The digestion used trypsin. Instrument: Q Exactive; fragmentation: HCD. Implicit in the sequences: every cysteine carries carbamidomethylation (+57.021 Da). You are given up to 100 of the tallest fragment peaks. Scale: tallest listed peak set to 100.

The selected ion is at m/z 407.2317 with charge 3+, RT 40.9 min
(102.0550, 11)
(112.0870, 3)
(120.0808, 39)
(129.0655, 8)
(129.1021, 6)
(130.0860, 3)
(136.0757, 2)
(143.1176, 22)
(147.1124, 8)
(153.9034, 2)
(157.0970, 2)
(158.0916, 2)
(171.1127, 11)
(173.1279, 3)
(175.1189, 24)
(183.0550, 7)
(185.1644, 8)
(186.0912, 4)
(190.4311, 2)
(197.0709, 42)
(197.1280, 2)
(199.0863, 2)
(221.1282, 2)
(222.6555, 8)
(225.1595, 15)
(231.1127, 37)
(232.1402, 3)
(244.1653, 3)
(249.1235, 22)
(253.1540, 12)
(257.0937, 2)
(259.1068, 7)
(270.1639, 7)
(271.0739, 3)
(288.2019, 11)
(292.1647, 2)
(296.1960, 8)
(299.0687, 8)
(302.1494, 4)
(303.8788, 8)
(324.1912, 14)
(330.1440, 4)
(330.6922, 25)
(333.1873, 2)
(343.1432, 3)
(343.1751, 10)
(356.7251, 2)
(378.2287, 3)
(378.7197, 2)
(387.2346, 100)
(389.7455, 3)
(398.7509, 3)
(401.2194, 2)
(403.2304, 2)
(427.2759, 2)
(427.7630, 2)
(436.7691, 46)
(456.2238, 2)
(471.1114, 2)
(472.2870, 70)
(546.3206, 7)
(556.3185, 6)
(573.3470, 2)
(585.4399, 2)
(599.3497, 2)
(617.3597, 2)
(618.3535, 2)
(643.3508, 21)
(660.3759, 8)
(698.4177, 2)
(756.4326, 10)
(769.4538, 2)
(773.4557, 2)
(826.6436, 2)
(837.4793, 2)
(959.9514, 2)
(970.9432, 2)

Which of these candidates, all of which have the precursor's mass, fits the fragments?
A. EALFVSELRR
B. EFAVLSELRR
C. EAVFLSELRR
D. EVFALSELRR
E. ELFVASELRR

B, peptide EFAVLSELRR. Matches among the b and y ions: 5 for A, 9 for B, 7 for C, 7 for D and 5 for E.

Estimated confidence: 0.99
Labelled peaks: 387.2346 y6^2, 472.2870 y8^2, 436.7691 y7^2, 120.0808 Imm-F, 330.6922 y5^2, 175.1189 y1, 143.1176 internal AV-28, 249.1235 a2, 643.3508 y5-17, 171.1127 internal AV, 102.0550 a1, 756.4326 y6-17, 222.6555 y3^2, 660.3759 y5, 259.1068 b2-18, 556.3185 y4-17, 330.1440 b3-18, 112.0870 Imm-R-17, 378.2287 y6-18^2, 773.4557 y6, 427.7630 y7-18^2, 573.3470 y4, 427.2759 y3-17, 378.7197 y6-17^2, 158.0916 y1-17